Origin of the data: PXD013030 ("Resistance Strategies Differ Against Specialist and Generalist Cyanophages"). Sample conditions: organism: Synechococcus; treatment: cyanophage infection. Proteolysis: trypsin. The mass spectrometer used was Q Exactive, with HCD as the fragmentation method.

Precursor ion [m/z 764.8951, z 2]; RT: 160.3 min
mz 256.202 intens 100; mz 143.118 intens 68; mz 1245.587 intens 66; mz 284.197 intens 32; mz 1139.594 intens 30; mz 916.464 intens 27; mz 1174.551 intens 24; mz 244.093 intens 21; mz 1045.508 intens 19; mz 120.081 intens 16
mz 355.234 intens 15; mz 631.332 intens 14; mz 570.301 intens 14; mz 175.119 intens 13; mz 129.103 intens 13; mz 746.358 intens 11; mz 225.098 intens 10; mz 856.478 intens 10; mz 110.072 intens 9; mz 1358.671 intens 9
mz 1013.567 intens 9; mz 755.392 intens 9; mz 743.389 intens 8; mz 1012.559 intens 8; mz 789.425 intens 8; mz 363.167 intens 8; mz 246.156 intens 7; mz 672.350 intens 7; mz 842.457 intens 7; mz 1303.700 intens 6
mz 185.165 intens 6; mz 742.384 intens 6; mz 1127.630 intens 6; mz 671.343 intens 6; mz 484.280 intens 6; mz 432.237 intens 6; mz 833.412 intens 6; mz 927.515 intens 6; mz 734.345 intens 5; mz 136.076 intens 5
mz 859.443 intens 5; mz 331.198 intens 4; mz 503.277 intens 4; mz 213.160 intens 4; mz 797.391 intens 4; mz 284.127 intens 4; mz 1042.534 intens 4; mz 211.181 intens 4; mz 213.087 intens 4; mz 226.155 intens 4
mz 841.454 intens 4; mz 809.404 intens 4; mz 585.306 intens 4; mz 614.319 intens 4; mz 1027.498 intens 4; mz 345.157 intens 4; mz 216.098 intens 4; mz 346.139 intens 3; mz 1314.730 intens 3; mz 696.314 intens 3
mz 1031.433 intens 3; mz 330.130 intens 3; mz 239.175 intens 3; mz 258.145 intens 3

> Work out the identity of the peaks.
  175.12 y1 +R
  246.16 y2 +A
  432.24 y3 +W
  503.28 y4 +A
  631.33 y5 +Q
  746.36 y6 +D
  859.44 y7 +L
  916.46 y8 +G
  1045.51 y9 +E
  1174.55 y10 +E
  1245.59 y11 +A
  1358.67 y12 +L
  284.20 b2 +[Carbamidomethyl]-LL
  355.23 b3 +A
  484.28 b4 +E
  1027.50 y9-H2O
  143.12 a1
  256.20 a2
  216.10 int. DQ-CO
  244.09 int. DQ
  330.13 int. AEE

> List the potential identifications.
{"[Carbamidomethyl]-LLAEEGLDQAWAR": "85%"}

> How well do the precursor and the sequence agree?
Expected m/z 764.8914; deviation +4.9 ppm.

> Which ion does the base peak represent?
The peak at m/z 256.202 comes from a2, that is, the first 2 residues (LL), charge 1+, minus CO.

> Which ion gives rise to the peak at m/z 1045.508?
Identity of m/z 1045.508: y9 - the last 9 residues (EGLDQAWAR), charge 1+.

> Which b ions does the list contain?
b2, b3 and b4.